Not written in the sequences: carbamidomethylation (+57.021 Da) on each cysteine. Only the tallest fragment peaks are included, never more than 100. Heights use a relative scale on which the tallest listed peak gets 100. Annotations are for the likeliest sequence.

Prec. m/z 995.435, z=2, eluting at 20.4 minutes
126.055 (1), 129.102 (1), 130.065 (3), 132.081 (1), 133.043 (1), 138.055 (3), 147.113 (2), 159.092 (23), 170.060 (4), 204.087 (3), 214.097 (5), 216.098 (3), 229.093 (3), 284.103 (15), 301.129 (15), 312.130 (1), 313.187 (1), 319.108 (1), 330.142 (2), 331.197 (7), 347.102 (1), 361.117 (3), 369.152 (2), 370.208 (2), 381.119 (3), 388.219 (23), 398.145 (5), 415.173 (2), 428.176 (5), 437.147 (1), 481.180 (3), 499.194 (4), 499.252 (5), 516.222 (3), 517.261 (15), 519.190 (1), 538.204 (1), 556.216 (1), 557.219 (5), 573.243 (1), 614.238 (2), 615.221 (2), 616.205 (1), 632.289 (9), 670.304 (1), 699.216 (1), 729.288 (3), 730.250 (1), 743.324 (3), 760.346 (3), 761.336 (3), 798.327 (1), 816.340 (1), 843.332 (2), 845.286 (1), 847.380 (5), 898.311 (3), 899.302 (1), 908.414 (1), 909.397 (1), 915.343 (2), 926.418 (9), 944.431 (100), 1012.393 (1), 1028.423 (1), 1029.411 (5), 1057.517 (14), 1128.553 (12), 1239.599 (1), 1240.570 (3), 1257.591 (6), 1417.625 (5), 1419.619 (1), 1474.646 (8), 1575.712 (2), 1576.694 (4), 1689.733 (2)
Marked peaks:
mz,ion
147.113,y1 +K
331.197,y3 +PS
388.219,y4 +G
517.261,y5 +E
632.289,y6 +D
760.346,y7 +Q
847.380,y8 +S
944.431,y9 +P
1057.517,y10 +L
1128.553,y11 +A
1257.591,y12 +Q[Deamidated]
1417.625,y13 +C
1474.646,y14 +G
1689.733,y16 +NT
301.129,b2 +WN
415.173,b3 +N
516.222,b4 +T
573.243,b5 +G
129.102,y1-H2O
313.187,y3-H2O
370.208,y4-H2O
499.252,y5-H2O
743.324,y7-NH3
926.418,y9-H2O
1240.570,y12-NH3
284.103,b2-NH3
398.145,b3-NH3
499.194,b4-NH3
556.216,b5-NH3
845.286,b7-NH3
915.343,b8-H2O
1028.423,b9-H2O
1029.411,b9-NH3
216.098,int. NT
229.093,int. NN
312.130,int. NNT-H2O
319.108,int. TGC
330.142,int. NNT
347.102,int. GCQ[Deamidated]
361.117,int. CQ[Deamidated]A
428.176,int. PSQD
557.219,int. PSQDE
614.238,int. PSQDEG
133.043,immonium C(cam)
159.092,immonium W
Suggested sequence: WNNTGCQ[Deamidated]ALPSQDEGPSK (confidence 99%)
Modifications: deamidation on Q7 | Calculated mass: 1988.8534 Da | Intensity explained: 84% | Observed mass: 1988.855 Da | Residues the ladder does not order: W1-N2, P16-S17

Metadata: The material is from Homo sapiens. Experimental condition: material: sputum. Digestion protease: trypsin. Data were collected on Q Exactive HF.